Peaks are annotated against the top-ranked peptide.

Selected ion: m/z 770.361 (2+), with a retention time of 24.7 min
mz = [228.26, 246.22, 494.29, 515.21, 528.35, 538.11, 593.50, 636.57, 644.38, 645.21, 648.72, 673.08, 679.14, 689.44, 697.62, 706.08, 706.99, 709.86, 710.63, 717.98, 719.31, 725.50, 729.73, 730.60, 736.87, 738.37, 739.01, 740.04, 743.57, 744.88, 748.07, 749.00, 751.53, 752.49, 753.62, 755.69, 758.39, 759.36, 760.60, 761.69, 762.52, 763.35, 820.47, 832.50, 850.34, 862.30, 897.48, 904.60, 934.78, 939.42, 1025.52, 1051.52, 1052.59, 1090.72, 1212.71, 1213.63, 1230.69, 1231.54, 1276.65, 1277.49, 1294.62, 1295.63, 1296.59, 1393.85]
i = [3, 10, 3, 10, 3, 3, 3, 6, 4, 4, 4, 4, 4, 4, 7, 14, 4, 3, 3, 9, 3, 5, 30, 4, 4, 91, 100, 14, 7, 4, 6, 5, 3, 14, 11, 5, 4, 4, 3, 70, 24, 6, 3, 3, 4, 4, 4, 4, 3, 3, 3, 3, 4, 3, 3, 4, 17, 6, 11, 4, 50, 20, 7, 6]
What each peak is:
y2-H2O	228.26
y2	246.22
b4	515.21
y6	636.57
b5	644.38
y12++	706.08
precursor-H2O++	761.69
b7	904.60
y9	1025.52
b8	1051.52
b11-H2O	1276.65
b11	1294.62
b11 M+1	1295.63
Candidate peptides:
  ERNDEIM(+15.99)FGADVK - 98%
Monoisotopic mass: 1538.7035 Da
Share of listed intensity explained: 30%
Bonds covered: 6 of 12
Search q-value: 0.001
Stretches of unproven order: R2-D4, I6-M7, G9-D11, V12-K13

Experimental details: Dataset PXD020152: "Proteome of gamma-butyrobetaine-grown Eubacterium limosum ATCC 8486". Biological source: Eubacterium limosum. Experimental condition: strain: ATCC 8486; genome: CP019962.1; material: cells; treatment: gamma-butyrobetaine as growth substrate; dose: 50 mM; medium: defined anaerobic low salt medium. Peptides were produced with trypsin as the protease. Which instrument? Orbitrap Fusion. Fragment tolerance: 0.5 m/z.